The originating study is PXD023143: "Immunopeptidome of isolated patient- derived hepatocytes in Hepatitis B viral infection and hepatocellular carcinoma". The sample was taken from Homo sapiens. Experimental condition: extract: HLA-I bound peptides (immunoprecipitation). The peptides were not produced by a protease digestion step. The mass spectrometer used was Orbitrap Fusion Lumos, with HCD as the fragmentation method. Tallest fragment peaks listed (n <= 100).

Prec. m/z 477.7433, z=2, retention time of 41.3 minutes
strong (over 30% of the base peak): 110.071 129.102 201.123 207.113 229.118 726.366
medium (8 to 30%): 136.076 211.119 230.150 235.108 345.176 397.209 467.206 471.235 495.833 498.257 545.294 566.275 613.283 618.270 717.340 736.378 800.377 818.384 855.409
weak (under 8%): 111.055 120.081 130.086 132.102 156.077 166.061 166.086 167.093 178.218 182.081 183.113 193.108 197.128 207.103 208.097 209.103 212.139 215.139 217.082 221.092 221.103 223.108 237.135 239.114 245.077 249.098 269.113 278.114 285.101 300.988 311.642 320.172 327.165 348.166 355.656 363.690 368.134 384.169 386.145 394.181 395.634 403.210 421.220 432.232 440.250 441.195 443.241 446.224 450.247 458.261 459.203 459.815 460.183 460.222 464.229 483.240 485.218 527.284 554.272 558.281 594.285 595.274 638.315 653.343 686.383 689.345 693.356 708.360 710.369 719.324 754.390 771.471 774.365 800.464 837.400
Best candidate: VELDTKSY, likely, 75%; or VEIDTKSY, long shot, 20%
The sequence fits with Ile and with Leu.
Neutral mass: 953.472 Da
Assignments under the best match:
- 201.12: a2
- 229.12: b2
- 726.37: y6
- 136.08: Y immonium
- 613.28: y5
- 498.26: y4
- 345.18: int DTK
- 855.41: y7
- 397.21: y3
- 837.40: y7-H2O
- 458.26: int LDTK
- 595.27: y5-H2O
- 182.08: y1
- 558.28: b5
- 327.17: int DTK-H2O
- 269.11: y2
- 708.36: y6-H2O
- 363.69: y6++